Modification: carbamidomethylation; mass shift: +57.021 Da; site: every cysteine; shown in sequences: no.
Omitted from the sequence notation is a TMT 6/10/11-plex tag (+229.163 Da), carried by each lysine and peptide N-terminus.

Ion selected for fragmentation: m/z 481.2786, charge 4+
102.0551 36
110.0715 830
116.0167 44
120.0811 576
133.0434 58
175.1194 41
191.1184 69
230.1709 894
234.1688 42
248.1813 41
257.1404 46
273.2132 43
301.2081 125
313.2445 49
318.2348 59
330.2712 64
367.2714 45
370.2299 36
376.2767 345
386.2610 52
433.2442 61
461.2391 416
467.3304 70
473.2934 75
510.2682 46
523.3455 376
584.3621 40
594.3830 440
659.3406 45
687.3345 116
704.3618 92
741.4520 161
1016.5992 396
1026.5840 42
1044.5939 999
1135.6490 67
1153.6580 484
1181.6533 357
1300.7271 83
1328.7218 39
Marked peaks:
1044.5939	b5+
230.1709	whole tag
110.0715	imm H
120.0811	imm F
1153.6580	a6+
594.3830	y3+
461.2391	b2+
1016.5992	a5+
523.3455	y2+
1181.6533	b6+
376.2767	y1+
741.4520	y4+
301.2081	b1+
687.3345	b4+
1300.7271	a7+
433.2442	a2+
133.0434	imm C(cam)
659.3406	a4+
273.2132	a1+
1026.5840	b5-H2O+
584.3621	int. PEK
1328.7218	b7+
102.0551	imm E
ID: ACPEKHFAFK
ID confidence: near certain, 99%
Other contenders: nothing close
PTMs: only the fixed ones
Molecular formula: C81[13C]12H143N18[15N]3O20S
Calculated mass: 1921.0853 Da
Intensity explained: 88%
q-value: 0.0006
Taxon: Homo sapiens
Measured neutral mass: 1921.085 Da
Residues whose order the peaks leave open: P3-E4

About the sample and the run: Sample from Homo sapiens. The sample: strain: iPSC line with NKX2-1 GFP and SFTPC tdTomato reporters; material: iPSC-derived alveolar epithelial type 2 cells; genotype: doxycycline-inducible KRAS G12D in AAVS1; extract: whole proteome; tmt mix: doxycycline vs vehicle. Digest: trypsin. Recorded on Q Exactive HF-X. Processing: isotope clusters collapsed and converted to charge 1; other peaks left as measured.